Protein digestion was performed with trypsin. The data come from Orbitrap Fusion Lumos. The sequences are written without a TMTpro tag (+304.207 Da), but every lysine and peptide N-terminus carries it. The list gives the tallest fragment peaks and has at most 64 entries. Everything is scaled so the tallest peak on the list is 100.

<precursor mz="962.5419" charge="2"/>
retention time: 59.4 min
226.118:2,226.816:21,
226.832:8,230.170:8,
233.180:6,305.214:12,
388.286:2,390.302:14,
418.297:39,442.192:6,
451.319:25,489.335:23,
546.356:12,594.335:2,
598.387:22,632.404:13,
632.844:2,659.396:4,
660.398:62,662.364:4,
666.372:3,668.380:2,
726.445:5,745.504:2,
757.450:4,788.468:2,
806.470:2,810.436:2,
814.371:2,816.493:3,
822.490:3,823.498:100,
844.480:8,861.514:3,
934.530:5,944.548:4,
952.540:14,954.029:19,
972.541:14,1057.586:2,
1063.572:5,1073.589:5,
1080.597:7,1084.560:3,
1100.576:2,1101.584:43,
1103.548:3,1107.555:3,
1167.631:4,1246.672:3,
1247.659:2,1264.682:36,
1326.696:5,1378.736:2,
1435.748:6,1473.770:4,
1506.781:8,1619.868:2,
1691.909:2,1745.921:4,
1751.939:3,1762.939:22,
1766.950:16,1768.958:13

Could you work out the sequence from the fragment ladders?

The precursor is at m/z 962.5419, its charge is 2+, and its neutral mass is 1923.069 Da.

y ladder, read from the C-terminal end, beginning with water plus a proton (19.018):
y1 451.319: +432.301 = K(+304.21)
y2 598.387: +147.068 = F
y3 726.445: +128.058 = Q
y4 823.498: +97.053 = P
y5 952.540: +129.042 = E
y6 1080.597: +128.057 = Q
y7 1167.631: +87.034 = S
y8 1264.682: +97.051 = P
y9 1378.736: +114.054 = N
y10 1435.748: +57.012 = G
y11 1506.781: +71.033 = A
From the last y ion up to MH+: 417.30 = L/I with the terminal +304.21

b ions, from the N-terminus, starting at a proton (1.007):
b1 418.297: +417.290 = L/I with the terminal +304.21
b2 489.335: +71.038 = A
b3 546.356: +57.021 = G
b4 660.398: +114.042 = N
b5 757.450: +97.052 = P
b6 844.480: +87.030 = S
b7 972.541: +128.061 = Q
b8 1101.584: +129.043 = E
b10 1326.696: +225.112 = tentatively P + Q, order unknown
b11 1473.770: +147.074 = F
Remaining mass between the last b ion and MH+ - H2O: 432.30 = K(+304.21)

For the matched peptide, LAGNPSQEPQFK, the calculated mass is 1923.071 Da. Caveat: nothing in these steps tells L from I.

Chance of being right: 0.99
Annotated peaks: y(1) 451.319; y(2) 598.387; y(3) 726.445; y(4) 823.498; y(5) 952.540; y(6) 1080.597; y(7) 1167.631; y(8) 1264.682; y(8)²⁺ 632.844; y(9) 1378.736; y(10) 1435.748; y(11) 1506.781; b(1) 418.297; b(2) 489.335; b(3) 546.356; b(4) 660.398; b(5) 757.450; b(6) 844.480; b(7) 972.541; b(8) 1101.584; b(10) 1326.696; b(11) 1473.770; y(4)-NH3 806.470; y(5)-H2O 934.530; y(6)-NH3 1063.572; y(8)-H2O 1246.672; y(8)-NH3 1247.659; b(8)-NH3 1084.560; a(1) 390.302; a(4) 632.404; a(6) 816.493; a(7) 944.548; a(8) 1073.589; parent-NH3²⁺ 954.029; int(PQ) 226.118; int(PSQE) 442.192; intact tag 305.214